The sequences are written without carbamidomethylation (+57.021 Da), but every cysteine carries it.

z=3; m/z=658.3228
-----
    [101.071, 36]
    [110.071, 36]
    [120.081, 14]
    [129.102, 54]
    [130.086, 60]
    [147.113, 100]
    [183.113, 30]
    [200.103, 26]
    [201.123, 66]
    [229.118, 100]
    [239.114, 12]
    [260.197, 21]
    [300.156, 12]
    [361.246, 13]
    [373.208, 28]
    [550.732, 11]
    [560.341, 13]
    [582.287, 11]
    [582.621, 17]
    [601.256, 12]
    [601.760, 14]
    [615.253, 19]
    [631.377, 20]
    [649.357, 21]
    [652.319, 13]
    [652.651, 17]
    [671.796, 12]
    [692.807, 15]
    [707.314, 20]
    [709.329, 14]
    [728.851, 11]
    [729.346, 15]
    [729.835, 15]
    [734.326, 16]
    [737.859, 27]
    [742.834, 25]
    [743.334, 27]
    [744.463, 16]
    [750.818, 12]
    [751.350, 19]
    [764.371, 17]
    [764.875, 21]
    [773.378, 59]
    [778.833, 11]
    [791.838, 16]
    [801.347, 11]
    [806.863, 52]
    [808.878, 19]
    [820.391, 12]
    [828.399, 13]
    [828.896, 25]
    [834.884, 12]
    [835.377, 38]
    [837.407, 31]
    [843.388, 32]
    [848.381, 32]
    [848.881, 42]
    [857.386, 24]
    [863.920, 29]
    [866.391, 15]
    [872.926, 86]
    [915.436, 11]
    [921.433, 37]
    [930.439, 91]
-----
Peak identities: b2 (229.118), y1 (147.113), y17^2+ (930.439), y16^2+ (872.926), a2 (201.123), y1-NH3 (130.086), y14^2+ (773.378), y1-H2O (129.102), y17-H2O^2+ (921.433), immonium Q (101.071), y15^2+ (837.407), y16-H2O^2+ (863.920), y13^2+ (737.859), AQ internal (200.103), y15-NH3^2+ (828.896), y2 (260.197), y14-H2O^2+ iso1 (764.875), y6 (631.377), parent-NH3^3+ (652.651), y16^3+ iso1 (582.621), y14-H2O^2+ (764.371), y7 (744.463), y13-NH3^2+ (729.346), immonium F (120.081), y3 (361.246), y15-H2O^2+ (828.399), parent-H2O^3+ (652.319), y5 (560.341), b3 (300.156), y16^3+ (582.287), y13-H2O^2+ (728.851)
Candidate: LDAQASFLSEELAAQTIK + a calcium ion in place of two protons (+37.947 Da) (site open)
Probability: 90%
Also possible: nothing close
Protein match: Inter-alpha-trypsin inhibitor heavy chain H1 (Itih1, Q61702) | Location: 202-219 | Neutral mass: 1971.947 Da

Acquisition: The sample was taken from Mus musculus. Conditions of this sample: material: blood plasma. The digestion used trypsin. Fragmentation | HCD.